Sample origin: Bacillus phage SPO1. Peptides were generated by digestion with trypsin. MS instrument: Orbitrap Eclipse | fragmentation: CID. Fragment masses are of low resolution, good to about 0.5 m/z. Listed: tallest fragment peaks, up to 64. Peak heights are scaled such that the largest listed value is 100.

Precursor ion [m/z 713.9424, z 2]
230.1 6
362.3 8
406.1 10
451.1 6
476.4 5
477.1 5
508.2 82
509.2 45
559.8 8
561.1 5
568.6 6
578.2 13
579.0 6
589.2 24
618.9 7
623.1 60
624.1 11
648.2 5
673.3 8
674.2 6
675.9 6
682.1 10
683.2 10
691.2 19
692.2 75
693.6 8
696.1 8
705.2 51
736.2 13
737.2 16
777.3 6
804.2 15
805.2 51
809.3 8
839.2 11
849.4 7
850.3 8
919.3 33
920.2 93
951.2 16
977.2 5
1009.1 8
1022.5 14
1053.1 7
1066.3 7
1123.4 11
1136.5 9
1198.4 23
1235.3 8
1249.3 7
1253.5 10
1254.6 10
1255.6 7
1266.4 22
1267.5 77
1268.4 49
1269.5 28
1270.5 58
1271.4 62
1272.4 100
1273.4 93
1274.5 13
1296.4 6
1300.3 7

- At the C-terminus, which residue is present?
  It is lysine (K).

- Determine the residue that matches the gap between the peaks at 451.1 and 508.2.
  Gap: 57.1 | Match: glycine (G) | Residue mass: 57.0

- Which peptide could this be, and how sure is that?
  [+304.2071]-TATIIDGK[+304.2071]
Confidence: confident
Also possible: none close

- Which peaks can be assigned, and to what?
  406.1 b1, 451.1 y1, 477.1 b2, 508.2 y2, 561.1 b3-NH3, 578.2 b3, 579.0 b3 iso1, 623.1 y3, 624.1 y3 iso1, 673.3 b4-H2O, 691.2 b4, 705.2 p-H2O^2, 736.2 y4, 849.4 y5, 919.3 b6

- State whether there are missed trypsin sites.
  Missed cleavages: none.